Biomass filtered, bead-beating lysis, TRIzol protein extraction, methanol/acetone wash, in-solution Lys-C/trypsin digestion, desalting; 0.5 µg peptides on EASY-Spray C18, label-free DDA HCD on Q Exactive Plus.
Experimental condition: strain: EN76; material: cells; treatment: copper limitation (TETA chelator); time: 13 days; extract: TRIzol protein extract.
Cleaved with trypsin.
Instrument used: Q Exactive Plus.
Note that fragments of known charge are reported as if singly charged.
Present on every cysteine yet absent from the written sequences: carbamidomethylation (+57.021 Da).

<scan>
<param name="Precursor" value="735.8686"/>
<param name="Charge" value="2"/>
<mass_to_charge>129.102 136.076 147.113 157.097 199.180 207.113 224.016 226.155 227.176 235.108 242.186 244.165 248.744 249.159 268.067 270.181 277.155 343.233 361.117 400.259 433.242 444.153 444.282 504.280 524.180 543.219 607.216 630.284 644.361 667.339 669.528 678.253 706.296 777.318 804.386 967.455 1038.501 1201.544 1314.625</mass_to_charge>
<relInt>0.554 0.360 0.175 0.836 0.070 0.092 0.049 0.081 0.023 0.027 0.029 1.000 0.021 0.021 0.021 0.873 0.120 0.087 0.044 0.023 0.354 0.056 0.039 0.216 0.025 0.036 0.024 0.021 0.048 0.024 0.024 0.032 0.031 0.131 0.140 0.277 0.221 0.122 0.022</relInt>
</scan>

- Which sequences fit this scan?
  [Carbamyl]-LLYAYCEATVPK (90%)

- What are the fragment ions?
  244.165: y2; 270.181: b2; 157.097: b1; 129.102: a1; 136.076: imm Y; 433.242: b3; 967.455: y8; 1038.501: y9; 504.280: b4; 147.113: y1; 804.386: y7; 1201.544: y10; 277.155: int(LY); 207.113: int(YA-CO); 343.233: y3; 226.155: y2-H2O; 644.361: y6; 361.117: int(CEA); 444.282: y4; 242.186: a2; 235.108: int(YA); 524.180: int(AYCE); 667.339: b5; 1314.625: y11; 249.159: int(LY-CO)

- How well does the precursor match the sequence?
  The error is +0.1 ppm relative to the theoretical m/z of 735.8685.

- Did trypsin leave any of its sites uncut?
  None present.